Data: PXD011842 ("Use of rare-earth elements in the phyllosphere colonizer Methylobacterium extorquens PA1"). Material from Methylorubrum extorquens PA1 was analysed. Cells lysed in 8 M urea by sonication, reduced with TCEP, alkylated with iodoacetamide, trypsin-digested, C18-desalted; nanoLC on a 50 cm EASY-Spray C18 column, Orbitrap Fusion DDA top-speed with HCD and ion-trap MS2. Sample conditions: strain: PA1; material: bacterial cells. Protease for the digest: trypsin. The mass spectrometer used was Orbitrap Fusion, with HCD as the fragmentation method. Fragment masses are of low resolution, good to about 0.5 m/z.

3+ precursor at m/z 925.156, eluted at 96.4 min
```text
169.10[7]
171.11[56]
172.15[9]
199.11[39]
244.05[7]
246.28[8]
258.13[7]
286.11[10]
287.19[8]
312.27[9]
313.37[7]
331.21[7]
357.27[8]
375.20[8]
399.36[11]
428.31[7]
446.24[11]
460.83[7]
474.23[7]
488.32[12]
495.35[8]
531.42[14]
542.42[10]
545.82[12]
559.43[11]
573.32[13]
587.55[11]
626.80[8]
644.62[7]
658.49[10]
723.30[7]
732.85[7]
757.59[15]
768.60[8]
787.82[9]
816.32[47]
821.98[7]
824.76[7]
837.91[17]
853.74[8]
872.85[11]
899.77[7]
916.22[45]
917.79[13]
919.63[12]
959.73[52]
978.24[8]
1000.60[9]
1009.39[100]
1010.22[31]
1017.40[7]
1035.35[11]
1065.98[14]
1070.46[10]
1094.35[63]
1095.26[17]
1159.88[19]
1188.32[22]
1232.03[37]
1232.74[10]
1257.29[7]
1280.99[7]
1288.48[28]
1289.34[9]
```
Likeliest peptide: VVISGMGIVSSIGNNTGEVLDSLREAR
Assignment confidence: near certain
Modified residues: none
Calculated mass: 2772.4440 Da
Intensity explained: 64%
Bonds covered: 13 of 26
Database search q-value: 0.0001
Order taken from the database: G7-I8, V9-S10, N14-L23, A26-R27
Interpreted peaks:
ion	m/z
y2	246.28
y3	375.20
y4	531.42
y14(2+)	787.82
y15(2+)	816.32
y16(2+)	872.85
y17(2+)	916.22
y19(2+)	1009.39
y21(2+)	1094.35
y22(2+)	1159.88
y23(2+)	1188.32
y24(2+)	1232.03
y25(2+)	1288.48
b2	199.11
b3	312.27
b4	399.36
b6	587.55
b8	757.59
y3-18	357.27
a2	171.11
a5	428.31
a6	559.43
y8 or y18(2+)	959.73
y20(2+) or b22(2+)	1065.98
parent-18(3+)	919.63